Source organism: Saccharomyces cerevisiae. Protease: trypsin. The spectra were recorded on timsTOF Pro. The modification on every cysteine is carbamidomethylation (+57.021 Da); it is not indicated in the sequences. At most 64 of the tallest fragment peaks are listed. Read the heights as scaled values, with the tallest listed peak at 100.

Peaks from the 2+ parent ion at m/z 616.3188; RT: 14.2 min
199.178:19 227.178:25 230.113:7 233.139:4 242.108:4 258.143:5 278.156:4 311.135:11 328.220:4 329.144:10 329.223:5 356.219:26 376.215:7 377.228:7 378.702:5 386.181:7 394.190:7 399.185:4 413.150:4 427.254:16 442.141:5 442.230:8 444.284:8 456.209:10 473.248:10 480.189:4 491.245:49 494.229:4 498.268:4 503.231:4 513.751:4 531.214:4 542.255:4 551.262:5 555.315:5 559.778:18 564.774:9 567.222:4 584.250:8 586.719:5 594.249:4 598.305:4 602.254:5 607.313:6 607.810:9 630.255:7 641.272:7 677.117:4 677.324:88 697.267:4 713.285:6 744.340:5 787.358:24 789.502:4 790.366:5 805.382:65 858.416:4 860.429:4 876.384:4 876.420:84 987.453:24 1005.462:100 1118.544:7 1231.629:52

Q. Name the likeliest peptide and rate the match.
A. LLEAQWDTQK
Assignment confidence: almost certain, 99%
Not ruled out: n/a

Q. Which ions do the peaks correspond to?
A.
199.18: a2
227.18: b2
230.11: internal TQ
258.14: y2-NH3
311.14: internal EAQ-H2O
328.22: a3
329.14: internal EAQ
356.22: b3
376.22: y3
386.18: internal AQW
394.19: y6-H2O²⁺
427.25: b4
442.23: internal LEAQ
491.25: y4
494.23: y8-H2O²⁺
503.23: y8²⁺
551.26: y9-NH3²⁺
555.32: b5
559.78: y9²⁺
607.31: precursor-H2O²⁺
607.81: precursor-NH3²⁺
677.32: y5
805.38: y6
858.42: y7-H2O
876.42: y7
987.45: y8-H2O
1005.46: y8
1118.54: y9
1231.63: precursor

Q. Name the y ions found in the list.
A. y3, y4, y5, y6, y7, y8 and y9.

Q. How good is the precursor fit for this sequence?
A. The error is -1.1 ppm relative to the theoretical m/z of 616.3195.

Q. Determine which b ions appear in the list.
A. b2, b3, b4 and b5.

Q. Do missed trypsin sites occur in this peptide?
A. None were missed.